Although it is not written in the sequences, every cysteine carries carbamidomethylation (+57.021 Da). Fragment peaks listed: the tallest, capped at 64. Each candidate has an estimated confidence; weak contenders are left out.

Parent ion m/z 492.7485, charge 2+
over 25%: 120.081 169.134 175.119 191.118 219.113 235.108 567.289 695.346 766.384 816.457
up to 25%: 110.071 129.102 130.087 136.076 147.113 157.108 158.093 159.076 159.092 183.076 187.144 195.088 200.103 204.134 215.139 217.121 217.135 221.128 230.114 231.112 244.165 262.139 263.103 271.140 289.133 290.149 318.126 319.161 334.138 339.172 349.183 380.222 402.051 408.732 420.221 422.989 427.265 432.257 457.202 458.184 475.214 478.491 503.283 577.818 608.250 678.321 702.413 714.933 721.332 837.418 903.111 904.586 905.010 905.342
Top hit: FAAQFASSR
Certainty: secure
Modified residues: none | Elemental formula: C44H65N13O13 | Error: -0.0 ppm | Cleavages seen: 7 of 8 | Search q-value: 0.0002 | Protein match: Phenylalanine--tRNA ligase, mitochondrial (A0A0F7STD7) | Position in protein: 335-343 | Stretches of unproven order: none
Assigned peaks: 120.081: imm. F, 219.113: b2, 766.384: y7, 191.118: a2, 175.119: y1, 567.289: y5, 695.346: y6, 420.221: y4, 837.418: y8, 200.103: internal AQ, 678.321: y6-NH3, 159.076: internal AS, 349.183: y3, 271.140: internal AAQ, 339.172: y6-H2O++, 158.093: y1-NH3, 290.149: b3, 157.108: y1-H2O

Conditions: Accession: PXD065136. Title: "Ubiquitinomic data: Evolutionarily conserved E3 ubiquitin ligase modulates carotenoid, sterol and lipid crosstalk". The sample was prepared from Phaffia rhodozyma. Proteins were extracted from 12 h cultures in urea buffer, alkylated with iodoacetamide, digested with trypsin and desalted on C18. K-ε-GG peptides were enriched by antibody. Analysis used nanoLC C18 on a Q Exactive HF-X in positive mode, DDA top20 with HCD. Sample details: strain: CBS 6938; genotype: wild type; material: cells; time: 12 h culture; extract: K-ε-GG ubiquitin remnant peptide enrichment. Protein digestion was performed with trypsin. Precursors were fragmented using HCD; instrument: Q Exactive HF-X.